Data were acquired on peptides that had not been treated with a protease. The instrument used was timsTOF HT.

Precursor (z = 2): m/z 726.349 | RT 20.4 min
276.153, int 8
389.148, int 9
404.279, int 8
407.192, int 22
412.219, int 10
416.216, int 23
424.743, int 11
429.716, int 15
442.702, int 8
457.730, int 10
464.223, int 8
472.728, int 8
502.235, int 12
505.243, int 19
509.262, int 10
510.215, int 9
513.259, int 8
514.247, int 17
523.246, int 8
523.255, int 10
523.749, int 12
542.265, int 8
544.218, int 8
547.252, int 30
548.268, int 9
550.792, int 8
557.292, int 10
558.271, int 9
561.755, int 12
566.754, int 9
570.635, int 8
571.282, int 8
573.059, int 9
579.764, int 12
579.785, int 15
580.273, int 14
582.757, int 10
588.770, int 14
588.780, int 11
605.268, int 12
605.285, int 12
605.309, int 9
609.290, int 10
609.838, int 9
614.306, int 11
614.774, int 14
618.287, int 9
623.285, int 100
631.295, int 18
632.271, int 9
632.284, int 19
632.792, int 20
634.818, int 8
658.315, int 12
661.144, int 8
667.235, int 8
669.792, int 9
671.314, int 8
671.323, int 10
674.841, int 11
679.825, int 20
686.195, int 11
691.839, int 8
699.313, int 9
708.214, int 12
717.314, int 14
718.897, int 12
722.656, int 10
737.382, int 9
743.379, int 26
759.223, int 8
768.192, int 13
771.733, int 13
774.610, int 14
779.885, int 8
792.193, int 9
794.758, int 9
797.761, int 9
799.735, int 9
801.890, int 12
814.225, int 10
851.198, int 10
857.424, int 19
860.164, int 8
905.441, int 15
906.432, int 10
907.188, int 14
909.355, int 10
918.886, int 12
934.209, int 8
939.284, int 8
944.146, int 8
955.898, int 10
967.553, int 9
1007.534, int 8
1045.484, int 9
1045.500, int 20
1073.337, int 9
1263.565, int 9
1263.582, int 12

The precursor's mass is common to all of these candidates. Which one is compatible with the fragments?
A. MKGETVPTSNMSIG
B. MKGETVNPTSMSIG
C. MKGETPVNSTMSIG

Pick C, MKGETPVNSTMSIG. Matched ions (b and y): 10 for A, 10 for B and 12 for C.

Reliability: high
Annotated peaks:
623.29 → b12-H2O^2+
547.25 → b5
743.38 → b7
407.19 → y4
679.83 → b13-H2O^2+
1045.50 → b10
632.79 → b12^2+ isotope
632.28 → b12^2+
857.42 → b8
514.25 → b10-H2O^2+
905.44 → y9
588.77 → b11^2+
579.76 → b11-H2O^2+
412.22 → internal TPVN
523.26 → b10^2+
1263.57 → b12
276.15 → y3
464.22 → b9-NH3^2+
472.73 → b9^2+